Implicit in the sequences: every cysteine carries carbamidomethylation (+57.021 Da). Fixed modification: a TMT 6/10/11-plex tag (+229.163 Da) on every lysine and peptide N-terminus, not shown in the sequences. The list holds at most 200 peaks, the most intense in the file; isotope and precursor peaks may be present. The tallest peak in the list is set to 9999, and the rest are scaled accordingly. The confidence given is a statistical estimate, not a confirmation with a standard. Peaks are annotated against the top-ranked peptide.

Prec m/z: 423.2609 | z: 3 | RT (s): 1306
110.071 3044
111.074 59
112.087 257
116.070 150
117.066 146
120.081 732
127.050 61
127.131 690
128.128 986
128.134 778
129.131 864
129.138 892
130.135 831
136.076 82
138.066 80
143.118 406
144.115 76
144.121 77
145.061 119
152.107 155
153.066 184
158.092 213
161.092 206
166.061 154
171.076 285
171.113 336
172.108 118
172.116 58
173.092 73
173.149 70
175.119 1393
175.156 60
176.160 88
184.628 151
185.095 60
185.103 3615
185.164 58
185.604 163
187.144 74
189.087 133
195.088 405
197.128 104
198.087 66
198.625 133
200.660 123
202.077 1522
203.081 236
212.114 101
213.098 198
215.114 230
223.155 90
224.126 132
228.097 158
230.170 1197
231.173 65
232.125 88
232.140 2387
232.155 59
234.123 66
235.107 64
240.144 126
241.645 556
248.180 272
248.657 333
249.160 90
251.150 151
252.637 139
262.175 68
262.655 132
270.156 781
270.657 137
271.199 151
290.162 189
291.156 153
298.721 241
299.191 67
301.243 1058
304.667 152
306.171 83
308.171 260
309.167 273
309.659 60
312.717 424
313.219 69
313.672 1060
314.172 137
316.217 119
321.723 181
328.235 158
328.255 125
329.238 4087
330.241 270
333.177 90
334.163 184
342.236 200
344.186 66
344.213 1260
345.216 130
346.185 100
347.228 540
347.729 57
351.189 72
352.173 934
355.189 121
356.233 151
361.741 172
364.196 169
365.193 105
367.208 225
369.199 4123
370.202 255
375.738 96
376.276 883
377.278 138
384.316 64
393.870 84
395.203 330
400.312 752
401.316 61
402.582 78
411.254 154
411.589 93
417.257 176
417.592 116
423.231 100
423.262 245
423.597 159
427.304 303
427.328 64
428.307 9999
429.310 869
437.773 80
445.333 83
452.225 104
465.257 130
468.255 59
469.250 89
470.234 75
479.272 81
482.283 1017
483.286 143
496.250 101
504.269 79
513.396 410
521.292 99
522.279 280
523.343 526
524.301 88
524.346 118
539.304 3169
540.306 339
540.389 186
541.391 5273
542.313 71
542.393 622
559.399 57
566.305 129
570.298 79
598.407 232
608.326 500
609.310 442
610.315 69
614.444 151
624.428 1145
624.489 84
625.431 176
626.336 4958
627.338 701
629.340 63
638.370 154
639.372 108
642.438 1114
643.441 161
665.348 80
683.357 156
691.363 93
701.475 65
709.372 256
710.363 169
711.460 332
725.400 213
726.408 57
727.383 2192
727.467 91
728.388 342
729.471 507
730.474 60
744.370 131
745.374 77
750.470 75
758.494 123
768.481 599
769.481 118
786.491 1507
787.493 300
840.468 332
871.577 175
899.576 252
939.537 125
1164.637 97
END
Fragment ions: 175.12 y1 +R, 232.14 y2 +G, 369.20 y3 +H, 185.10 y3²⁺, 482.28 y4 +L, 241.65 y4²⁺, 539.30 y5 +G, 270.16 y5²⁺, 626.34 y6 +S, 313.67 y6²⁺, 727.38 y7 +T, 364.20 y7²⁺, 840.47 y8 +L, 939.54 y9 +V, 329.24 b1 +V, 428.31 b2 +V, 541.39 b3 +L, 642.44 b4 +T, 729.47 b5 +S, 786.49 b6 +G, 899.58 b7 +L, 158.09 y1-NH3, 215.11 y2-NH3, 351.19 y3-H2O, 352.17 y3-NH3, 465.26 y4-NH3, 522.28 y5-NH3, 608.33 y6-H2O, 609.31 y6-NH3, 304.67 y6-H2O²⁺, 709.37 y7-H2O, 710.36 y7-NH3, 355.19 y7-H2O²⁺, 624.43 b4-H2O, 711.46 b5-H2O, 768.48 b6-H2O, 301.24 a1, 400.31 a2, 513.40 a3, 614.44 a4, 701.48 a5, 758.49 a6, 871.58 a7, 417.26 parent-H2O³⁺, 423.26 parent³⁺, 117.07 internal SG-CO, 127.05 internal SG-H2O, 143.12 internal GL-CO, 145.06 internal SG, 161.09 internal TS-CO, 171.08 internal TS-H2O, 171.11 internal GL, 189.09 internal TS, 195.09 internal HG, 223.16 internal LH-CO, 251.15 internal LH, 308.17 internal GLH, 365.19 internal GLHG, 395.20 internal SGLH, 110.07 Imm-H, 112.09 Imm-R-NH3, 230.17 whole tag, 127.13 reporter ion, 128.13 reporter ion, 128.13 reporter ion, 129.13 reporter ion, 129.14 reporter ion, 130.14 reporter ion, 111.07 Imm-H 13C, 144.12 internal GL-CO 13C, 172.12 internal GL 13C, 185.60 y3²⁺ 13C, 231.17 whole tag 13C, 270.66 y5²⁺ 13C, 314.17 y6²⁺ 13C, 330.24 b1 13C, 370.20 y3 13C, 401.32 a2 13C, 417.59 parent-H2O³⁺ 13C, 423.60 parent³⁺ 13C, 429.31 b2 13C, 483.29 y4 13C, 540.31 y5 13C, 542.39 b3 13C, 610.32 y6-NH3 13C, 625.43 b4-H2O 13C, 627.34 y6 13C, 643.44 b4 13C, 728.39 y7 13C, 730.47 b5 13C, 769.48 b6-H2O 13C, 787.49 b6 13C
Leading candidate: VVLTSGLHGR
Probability correct: 99%
Modified residues: only the fixed ones | Calculated mass: 1266.7611 Da | Error: -0.2 ppm | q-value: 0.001 | Measured neutral mass: 1266.761 Da | Stretches of unproven order: none

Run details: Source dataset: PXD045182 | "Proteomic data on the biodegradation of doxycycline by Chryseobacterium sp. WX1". The sample was sourced from Chryseobacterium sp. P567. Conditions of this sample: strain: WX1; material: cells; time: 24 h; medium: doxycycline degradation medium. enzyme=trypsin. Acquisition: HCD on Orbitrap Exploris 480.